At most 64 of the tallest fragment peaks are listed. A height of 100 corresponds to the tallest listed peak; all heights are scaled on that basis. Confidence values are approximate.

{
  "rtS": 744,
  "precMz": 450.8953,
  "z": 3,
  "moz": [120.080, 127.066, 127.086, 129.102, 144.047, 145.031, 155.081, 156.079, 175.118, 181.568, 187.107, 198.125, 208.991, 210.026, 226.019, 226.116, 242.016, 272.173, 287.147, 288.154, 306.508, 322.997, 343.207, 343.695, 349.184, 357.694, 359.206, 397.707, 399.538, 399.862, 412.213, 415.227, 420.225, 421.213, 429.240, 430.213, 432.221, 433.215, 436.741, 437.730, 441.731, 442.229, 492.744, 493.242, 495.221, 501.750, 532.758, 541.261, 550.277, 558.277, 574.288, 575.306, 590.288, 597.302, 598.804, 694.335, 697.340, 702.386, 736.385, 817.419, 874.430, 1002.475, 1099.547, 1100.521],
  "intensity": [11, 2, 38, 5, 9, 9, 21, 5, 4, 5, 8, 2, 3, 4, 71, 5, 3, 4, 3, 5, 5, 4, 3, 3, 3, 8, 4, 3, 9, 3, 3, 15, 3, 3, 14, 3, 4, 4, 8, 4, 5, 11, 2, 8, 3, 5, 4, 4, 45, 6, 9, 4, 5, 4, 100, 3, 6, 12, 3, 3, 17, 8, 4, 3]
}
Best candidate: GPPPQGDKSQSPR [98%]
Error: -3.5 ppm | Matched intensity: 52% | Bond coverage: 10 of 12 | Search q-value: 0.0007 | Source protein: Basic salivary proline-rich protein 1 (PRB1, P04280)
Peak labels: [(598.804, "y11++"), (550.277, "y10++"), (127.086, "a2"), (155.081, "b2"), (874.430, "y8"), (702.386, "y6"), (574.288, "y5"), (399.538, "y11+++"), (493.242, "y9-NH3++"), (226.116, "internal-PQ"), (501.750, "y9++"), (590.288, "y11-NH3++"), (437.730, "y8++"), (1099.547, "y10"), (359.206, "y3"), (272.173, "y2"), (175.118, "y1"), (817.419, "y7"), (495.221, "internal-PPQGD"), (420.225, "internal-PPPQ"), (349.184, "b4"), (492.744, "y9-H2O++"), (198.125, "internal-PQ-CO")]

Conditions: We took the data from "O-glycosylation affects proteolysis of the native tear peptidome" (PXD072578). Organism: Homo sapiens. Sample conditions: material: tear fluid; extract: endogenous peptides (10 kDa filtrate). The peptides were measured without protease digestion. How were the spectra acquired? On Orbitrap Eclipse, using HCD.